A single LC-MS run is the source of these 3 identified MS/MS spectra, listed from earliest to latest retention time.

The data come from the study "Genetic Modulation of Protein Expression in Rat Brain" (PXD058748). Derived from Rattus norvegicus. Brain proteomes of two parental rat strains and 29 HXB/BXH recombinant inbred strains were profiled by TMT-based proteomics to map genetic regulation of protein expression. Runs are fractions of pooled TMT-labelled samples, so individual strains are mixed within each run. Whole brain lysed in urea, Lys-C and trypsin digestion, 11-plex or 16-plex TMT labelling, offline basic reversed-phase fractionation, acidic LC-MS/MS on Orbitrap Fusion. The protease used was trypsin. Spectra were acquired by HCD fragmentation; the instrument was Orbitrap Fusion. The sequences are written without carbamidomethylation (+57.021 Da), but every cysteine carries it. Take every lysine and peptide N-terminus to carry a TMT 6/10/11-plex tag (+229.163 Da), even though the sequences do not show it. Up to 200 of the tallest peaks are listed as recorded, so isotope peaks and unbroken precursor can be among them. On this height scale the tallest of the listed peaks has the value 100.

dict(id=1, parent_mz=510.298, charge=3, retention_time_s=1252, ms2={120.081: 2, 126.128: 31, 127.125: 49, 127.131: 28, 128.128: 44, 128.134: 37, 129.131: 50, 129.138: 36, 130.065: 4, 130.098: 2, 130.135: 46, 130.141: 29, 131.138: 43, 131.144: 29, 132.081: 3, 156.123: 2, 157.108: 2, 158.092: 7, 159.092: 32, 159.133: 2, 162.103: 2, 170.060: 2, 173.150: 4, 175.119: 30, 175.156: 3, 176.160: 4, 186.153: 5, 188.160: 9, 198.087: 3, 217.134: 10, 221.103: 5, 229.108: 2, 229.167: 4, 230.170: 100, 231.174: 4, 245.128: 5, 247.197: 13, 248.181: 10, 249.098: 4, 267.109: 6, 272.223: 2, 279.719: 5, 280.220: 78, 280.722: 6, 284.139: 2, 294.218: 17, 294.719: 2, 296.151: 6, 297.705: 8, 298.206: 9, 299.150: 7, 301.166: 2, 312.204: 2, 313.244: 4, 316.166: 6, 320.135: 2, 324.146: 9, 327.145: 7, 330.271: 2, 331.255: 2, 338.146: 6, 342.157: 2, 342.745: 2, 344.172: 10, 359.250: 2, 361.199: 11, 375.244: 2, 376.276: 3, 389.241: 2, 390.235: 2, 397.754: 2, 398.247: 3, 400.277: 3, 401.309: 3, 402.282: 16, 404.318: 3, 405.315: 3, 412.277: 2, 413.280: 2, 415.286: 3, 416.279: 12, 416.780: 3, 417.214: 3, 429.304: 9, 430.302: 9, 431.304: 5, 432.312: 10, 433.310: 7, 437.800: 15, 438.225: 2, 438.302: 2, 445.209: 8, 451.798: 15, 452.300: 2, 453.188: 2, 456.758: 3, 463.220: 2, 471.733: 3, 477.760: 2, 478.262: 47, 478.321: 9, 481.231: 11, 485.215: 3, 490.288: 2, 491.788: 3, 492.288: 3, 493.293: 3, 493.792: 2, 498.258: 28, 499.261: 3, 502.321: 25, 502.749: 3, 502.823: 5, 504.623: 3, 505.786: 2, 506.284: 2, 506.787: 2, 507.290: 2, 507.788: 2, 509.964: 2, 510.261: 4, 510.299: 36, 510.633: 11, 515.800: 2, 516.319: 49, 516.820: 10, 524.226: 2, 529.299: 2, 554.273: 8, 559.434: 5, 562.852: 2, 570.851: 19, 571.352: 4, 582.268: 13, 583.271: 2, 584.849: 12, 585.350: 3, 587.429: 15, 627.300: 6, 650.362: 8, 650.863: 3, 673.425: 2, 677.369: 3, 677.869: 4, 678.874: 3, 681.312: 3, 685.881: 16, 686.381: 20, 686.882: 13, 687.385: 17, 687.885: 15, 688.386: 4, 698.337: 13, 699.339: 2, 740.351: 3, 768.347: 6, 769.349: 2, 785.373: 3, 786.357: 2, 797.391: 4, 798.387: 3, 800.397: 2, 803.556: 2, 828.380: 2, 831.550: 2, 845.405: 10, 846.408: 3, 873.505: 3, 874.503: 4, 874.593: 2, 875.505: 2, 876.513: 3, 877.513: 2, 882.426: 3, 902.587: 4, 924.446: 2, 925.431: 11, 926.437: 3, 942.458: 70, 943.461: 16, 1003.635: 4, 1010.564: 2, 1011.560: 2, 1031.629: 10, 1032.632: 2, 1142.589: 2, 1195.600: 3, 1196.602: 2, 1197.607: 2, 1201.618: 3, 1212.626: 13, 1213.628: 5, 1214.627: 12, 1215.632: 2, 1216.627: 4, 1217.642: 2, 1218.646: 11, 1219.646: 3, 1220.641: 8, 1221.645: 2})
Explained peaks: 175.119 (y1 +R) | 361.199 (y2 +W) | 498.258 (y3 +H) | 627.300 (y4 +E) | 698.337 (y5 +A) | 845.405 (y6 +F) | 942.458 (y7 +P) | 471.733 (y7++) | 587.429 (b1 +K) | 294.218 (b1++) | 342.745 (b2++ +P) | 831.550 (b3 +F) | 416.279 (b3++) | 902.587 (b4 +A) | 451.798 (b4++) | 1031.629 (b5 +E) | 516.319 (b5++) | 584.849 (b6++ +H) | 157.108 (y1-H2O) | 158.092 (y1-NH3) | 344.172 (y2-NH3) | 481.231 (y3-NH3) | 681.312 (y5-NH3) | 828.380 (y6-NH3) | 924.446 (y7-H2O) | 925.431 (y7-NH3) | 463.220 (y7-NH3++) | 559.434 (a1) | 803.556 (a3) | 874.593 (a4) | 1003.635 (a5) | 504.623 (precursor-NH3+++) | 510.299 (precursor+++) | 316.166 (internal PFA) | 320.135 (internal AEH-H2O) | 338.146 (internal AEH) | 445.209 (internal PFAE) | 453.188 (internal EHW) | 485.215 (internal FAEH) | 524.226 (internal AEHW) | 582.268 (internal PFAEH) | 768.347 (internal PFAEHW) | 120.081 (immonium F) | 159.092 (immonium W) | 230.170 (cleaved tag) | 126.128 (reporter) | 127.125 (reporter) | 127.131 (reporter) | 128.128 (reporter) | 128.134 (reporter) | 129.131 (reporter) | 129.138 (reporter) | 130.135 (reporter) | 130.141 (reporter) | 131.138 (reporter) | 131.144 (reporter) | 231.174 (cleaved tag isotope) | 294.719 (b1++ isotope) | 416.780 (b3++ isotope) | 452.300 (b4++ isotope) | 499.261 (y3 isotope) | 510.633 (precursor+++ isotope) | 516.820 (b5++ isotope) | 583.271 (internal PFAEH isotope) | 585.350 (b6++ isotope) | 699.339 (y5 isotope) | 769.349 (internal PFAEHW isotope) | 846.408 (y6 isotope) | 926.437 (y7-NH3 isotope) | 943.461 (y7 isotope) | 1032.632 (b5 isotope)
Proposed sequence: KPFAEHWR
Est. probability: 0.99

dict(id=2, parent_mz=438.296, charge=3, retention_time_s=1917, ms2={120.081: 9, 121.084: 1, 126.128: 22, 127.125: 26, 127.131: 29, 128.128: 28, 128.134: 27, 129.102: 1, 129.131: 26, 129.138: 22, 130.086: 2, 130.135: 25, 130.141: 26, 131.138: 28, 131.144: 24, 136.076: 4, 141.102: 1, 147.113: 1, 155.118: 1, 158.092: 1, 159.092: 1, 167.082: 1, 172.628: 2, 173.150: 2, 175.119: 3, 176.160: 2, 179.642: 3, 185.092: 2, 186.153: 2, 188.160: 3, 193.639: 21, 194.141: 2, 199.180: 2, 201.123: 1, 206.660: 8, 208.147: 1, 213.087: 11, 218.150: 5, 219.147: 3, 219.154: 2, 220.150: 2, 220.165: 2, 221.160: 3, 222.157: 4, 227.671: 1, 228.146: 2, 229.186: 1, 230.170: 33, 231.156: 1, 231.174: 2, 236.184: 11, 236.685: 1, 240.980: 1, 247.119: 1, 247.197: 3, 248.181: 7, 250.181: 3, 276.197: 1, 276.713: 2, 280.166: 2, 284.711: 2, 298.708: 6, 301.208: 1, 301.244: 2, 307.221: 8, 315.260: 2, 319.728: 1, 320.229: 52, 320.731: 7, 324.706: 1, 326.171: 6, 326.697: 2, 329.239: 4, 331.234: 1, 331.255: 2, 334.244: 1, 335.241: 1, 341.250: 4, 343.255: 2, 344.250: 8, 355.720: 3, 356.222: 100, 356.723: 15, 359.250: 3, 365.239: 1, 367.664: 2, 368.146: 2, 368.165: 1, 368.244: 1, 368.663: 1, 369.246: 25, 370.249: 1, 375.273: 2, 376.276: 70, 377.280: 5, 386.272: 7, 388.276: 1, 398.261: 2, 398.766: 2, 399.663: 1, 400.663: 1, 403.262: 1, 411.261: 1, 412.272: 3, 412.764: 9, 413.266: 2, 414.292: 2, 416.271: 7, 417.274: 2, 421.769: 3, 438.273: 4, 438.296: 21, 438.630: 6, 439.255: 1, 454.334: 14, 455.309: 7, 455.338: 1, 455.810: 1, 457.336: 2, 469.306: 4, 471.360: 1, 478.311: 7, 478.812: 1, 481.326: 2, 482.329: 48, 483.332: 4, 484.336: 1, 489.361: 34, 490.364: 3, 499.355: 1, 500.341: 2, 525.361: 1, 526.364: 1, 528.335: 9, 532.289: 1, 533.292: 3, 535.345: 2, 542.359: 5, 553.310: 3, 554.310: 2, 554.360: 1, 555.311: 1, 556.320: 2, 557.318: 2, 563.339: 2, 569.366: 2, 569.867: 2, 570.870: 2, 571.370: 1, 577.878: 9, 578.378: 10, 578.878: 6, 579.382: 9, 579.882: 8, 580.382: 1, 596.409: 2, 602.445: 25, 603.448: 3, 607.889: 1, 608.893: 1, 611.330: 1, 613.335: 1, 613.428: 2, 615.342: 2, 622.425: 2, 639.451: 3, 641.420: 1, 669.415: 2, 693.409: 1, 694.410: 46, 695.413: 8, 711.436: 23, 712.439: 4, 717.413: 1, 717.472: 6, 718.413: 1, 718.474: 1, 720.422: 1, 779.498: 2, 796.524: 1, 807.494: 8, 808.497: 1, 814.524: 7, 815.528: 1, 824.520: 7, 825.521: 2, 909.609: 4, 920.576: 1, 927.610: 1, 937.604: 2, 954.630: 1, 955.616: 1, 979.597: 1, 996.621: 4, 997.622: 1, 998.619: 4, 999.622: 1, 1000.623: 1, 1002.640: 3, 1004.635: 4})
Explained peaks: 376.276 (y1 +K) | 489.361 (y2 +I) | 602.445 (y3 +L) | 717.472 (y4 +D) | 814.524 (y5 +P) | 927.610 (y6 +L) | 386.272 (b1 +R) | 193.639 (b1++) | 499.355 (b2 +L) | 250.181 (b2++) | 596.409 (b3 +P) | 298.708 (b3++) | 711.436 (b4 +D) | 356.222 (b4++) | 824.520 (b5 +L) | 412.764 (b5++) | 937.604 (b6 +I) | 469.306 (b6++) | 359.250 (y1-NH3) | 482.329 (b2-NH3) | 694.410 (b4-NH3) | 807.494 (b5-NH3) | 920.576 (b6-NH3) | 471.360 (a2) | 796.524 (a5) | 909.609 (a6) | 438.296 (precursor+++) | 185.092 (internal PD-CO) | 213.087 (internal PD) | 326.171 (internal LPD) | 439.255 (internal LPDL) | 230.170 (cleaved tag) | 126.128 (reporter) | 127.125 (reporter) | 127.131 (reporter) | 128.128 (reporter) | 128.134 (reporter) | 129.131 (reporter) | 129.138 (reporter) | 130.135 (reporter) | 130.141 (reporter) | 131.138 (reporter) | 131.144 (reporter) | 194.141 (b1++ isotope) | 231.174 (cleaved tag isotope) | 356.723 (b4++ isotope) | 377.280 (y1 isotope) | 413.266 (b5++ isotope) | 438.630 (precursor+++ isotope) | 483.332 (b2-NH3 isotope) | 484.336 (b2-NH3 2nd isotope) | 490.364 (y2 isotope) | 603.448 (y3 isotope) | 695.413 (b4-NH3 isotope) | 712.439 (b4 isotope) | 718.474 (y4 isotope) | 808.497 (b5-NH3 isotope) | 815.528 (y5 isotope) | 825.521 (b5 isotope)
Proposed sequence: RLPDLIK
Est. probability: 0.99

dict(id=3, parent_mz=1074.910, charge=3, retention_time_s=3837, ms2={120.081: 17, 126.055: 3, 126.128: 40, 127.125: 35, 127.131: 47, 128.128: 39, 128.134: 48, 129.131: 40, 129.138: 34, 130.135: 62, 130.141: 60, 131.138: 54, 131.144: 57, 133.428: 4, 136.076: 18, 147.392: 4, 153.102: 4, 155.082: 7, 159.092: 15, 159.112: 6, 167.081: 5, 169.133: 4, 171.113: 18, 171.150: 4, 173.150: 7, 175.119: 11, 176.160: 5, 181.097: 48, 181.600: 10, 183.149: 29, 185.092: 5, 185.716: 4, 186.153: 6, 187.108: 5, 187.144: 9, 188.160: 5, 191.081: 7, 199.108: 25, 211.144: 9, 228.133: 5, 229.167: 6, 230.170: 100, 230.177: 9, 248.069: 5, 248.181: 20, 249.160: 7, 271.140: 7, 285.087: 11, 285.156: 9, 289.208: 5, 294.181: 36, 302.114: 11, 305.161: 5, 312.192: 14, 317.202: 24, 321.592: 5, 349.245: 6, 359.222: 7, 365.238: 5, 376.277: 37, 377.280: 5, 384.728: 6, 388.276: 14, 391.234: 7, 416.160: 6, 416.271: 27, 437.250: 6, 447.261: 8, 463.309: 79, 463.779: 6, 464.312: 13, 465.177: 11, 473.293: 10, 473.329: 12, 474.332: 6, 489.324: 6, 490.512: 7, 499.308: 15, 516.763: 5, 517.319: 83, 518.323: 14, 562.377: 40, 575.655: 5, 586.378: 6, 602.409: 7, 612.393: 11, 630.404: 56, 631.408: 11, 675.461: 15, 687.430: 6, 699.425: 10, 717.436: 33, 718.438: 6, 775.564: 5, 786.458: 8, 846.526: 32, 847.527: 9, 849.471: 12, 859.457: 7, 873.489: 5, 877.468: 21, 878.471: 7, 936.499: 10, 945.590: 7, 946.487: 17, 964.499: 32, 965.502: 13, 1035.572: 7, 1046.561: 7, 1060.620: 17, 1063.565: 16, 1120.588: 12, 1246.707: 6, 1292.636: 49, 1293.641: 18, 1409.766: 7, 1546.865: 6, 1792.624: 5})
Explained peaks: 376.277 (y1 +K) | 463.309 (y2 +S) | 562.377 (y3 +V) | 675.461 (y4 +L) | 846.526 (y6 +GN) | 945.590 (y7 +V) | 1060.620 (y8 +D) | 1246.707 (y9 +W) | 1409.766 (y10 +Y) | 317.202 (b1 +S) | 416.271 (b2 +V) | 517.319 (b3 +T) | 630.404 (b4 +I) | 717.436 (b5 +S) | 877.468 (b6 +C) | 964.499 (b7 +S) | 1063.565 (b8 +V) | 1120.588 (b9 +G) | 1292.636 (b11 +GD) | 499.308 (b3-H2O) | 612.393 (b4-H2O) | 699.425 (b5-H2O) | 859.457 (b6-H2O) | 946.487 (b7-H2O) | 289.208 (a1) | 388.276 (a2) | 489.324 (a3) | 602.409 (a4) | 849.471 (a6) | 936.499 (a7) | 1035.572 (a8) | 159.112 (internal SV-CO) | 171.113 (internal PT-CO) | 181.097 (internal PT-H2O) | 183.149 (internal PL-CO) | 187.108 (internal SV) | 199.108 (internal PT) | 211.144 (internal PL) | 228.133 (internal NL) | 248.069 (internal SC) | 271.140 (internal VGN) | 285.156 (internal GNL) | 294.181 (internal LPT-H2O) | 302.114 (internal WD) | 312.192 (internal LPT) | 465.177 (internal YWD) | 136.076 (immonium Y) | 159.092 (immonium W) | 230.170 (cleaved tag) | 126.128 (reporter) | 127.125 (reporter) | 127.131 (reporter) | 128.128 (reporter) | 128.134 (reporter) | 129.131 (reporter) | 129.138 (reporter) | 130.135 (reporter) | 130.141 (reporter) | 131.138 (reporter) | 131.144 (reporter) | 377.280 (y1 isotope) | 464.312 (y2 isotope) | 518.323 (b3 isotope) | 631.408 (b4 isotope) | 718.438 (b5 isotope) | 847.527 (y6 isotope) | 878.471 (b6 isotope) | 965.502 (b7 isotope) | 1293.641 (b11 isotope)
Proposed sequence: SVTISCSVGGDPLPTLYWDVGNLVSK
Est. probability: 0.99